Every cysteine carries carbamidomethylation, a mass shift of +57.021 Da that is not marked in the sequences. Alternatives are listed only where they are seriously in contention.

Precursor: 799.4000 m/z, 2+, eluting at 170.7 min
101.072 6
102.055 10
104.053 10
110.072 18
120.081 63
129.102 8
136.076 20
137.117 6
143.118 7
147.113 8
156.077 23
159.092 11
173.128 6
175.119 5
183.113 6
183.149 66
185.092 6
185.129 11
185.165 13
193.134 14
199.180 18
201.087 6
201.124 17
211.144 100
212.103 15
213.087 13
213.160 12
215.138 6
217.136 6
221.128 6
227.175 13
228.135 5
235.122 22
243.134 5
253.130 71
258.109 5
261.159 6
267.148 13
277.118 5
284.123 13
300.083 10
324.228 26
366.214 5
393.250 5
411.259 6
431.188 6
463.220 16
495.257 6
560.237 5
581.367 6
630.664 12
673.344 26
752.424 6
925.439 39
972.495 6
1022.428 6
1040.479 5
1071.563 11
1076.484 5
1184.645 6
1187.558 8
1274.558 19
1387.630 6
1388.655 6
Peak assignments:
156.077	y1+ +H
253.130	y2+ +P
366.214	y3+ +L
495.257	y4+ +E
925.439	y8+
463.220	y8++
1040.479	y9+ +D
1274.558	y11+ +SF
211.144	b2+ +PL
324.228	b3+ +L
411.259	b4+ +S
193.134	b2-H2O+
393.250	b4-H2O+
183.149	a2+
173.128	int(LS-CO)
183.113	int(LS-H2O)
185.092	int(DP-CO)
199.180	int(LL-CO)
201.124	int(LS)
213.087	int(DP)
215.138	int(EL-CO)
227.175	int(LL)
243.134	int(EL)
284.123	int(DPA)
560.237	int(PAFDE)
102.055	immonium E
110.072	immonium H
120.081	immonium F
Candidates:
- PLLSFDPAFDELPH, very strong, 99%
Formula: C76H108N16O22 | Monoisotopic mass: 1596.7824 Da | Protein: Ribosome biogenesis protein BRX1 homolog (BRIX1, Q8TDN6) | Taxon: Homo sapiens

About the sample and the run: Biological source: Homo sapiens. Conditions of this sample: material: formalin-fixed paraffin-embedded tumor tissue; clinical group: diffuse large B-cell lymphoma; mixed: patient tumor and super-SILAC cell line standard; extract: tryptic peptides, strong anion exchange fractionation. Dissociation method: HCD.